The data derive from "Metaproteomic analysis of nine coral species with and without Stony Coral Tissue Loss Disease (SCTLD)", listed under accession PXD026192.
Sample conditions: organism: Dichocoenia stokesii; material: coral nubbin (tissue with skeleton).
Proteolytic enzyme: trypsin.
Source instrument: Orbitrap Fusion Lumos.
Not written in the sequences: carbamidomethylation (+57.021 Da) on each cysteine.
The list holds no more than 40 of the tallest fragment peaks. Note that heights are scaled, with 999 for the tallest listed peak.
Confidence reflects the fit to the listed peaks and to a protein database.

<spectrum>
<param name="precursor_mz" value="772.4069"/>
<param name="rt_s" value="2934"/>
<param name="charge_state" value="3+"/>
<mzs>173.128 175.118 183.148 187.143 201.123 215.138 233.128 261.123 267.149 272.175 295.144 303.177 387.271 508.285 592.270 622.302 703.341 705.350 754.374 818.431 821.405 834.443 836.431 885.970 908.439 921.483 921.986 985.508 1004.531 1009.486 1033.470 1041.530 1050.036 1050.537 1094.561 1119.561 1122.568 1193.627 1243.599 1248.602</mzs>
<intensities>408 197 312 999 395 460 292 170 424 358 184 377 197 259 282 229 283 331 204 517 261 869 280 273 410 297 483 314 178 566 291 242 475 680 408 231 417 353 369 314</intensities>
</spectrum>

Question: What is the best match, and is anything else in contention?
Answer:
- SIAVHPTQPYVLTSSDDMLIK [high, 99%]

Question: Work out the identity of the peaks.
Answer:
a2+: 173.13
y3++: 187.14
b2+: 201.12
b5+: 508.29
y7+: 821.41
b8+: 834.44
y8+: 908.44
y9+: 1009.49
b10+: 1094.56
y10+: 1122.57
b11+: 1193.63

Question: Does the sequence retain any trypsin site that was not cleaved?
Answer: No.

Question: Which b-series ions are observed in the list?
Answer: b2, b5, b8, b10 and b11.

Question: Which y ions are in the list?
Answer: y3, y7, y8, y9 and y10.

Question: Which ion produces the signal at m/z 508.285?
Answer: It is b5+ at m/z 508.285: the first 5 residues (SIAVH), charge 1+.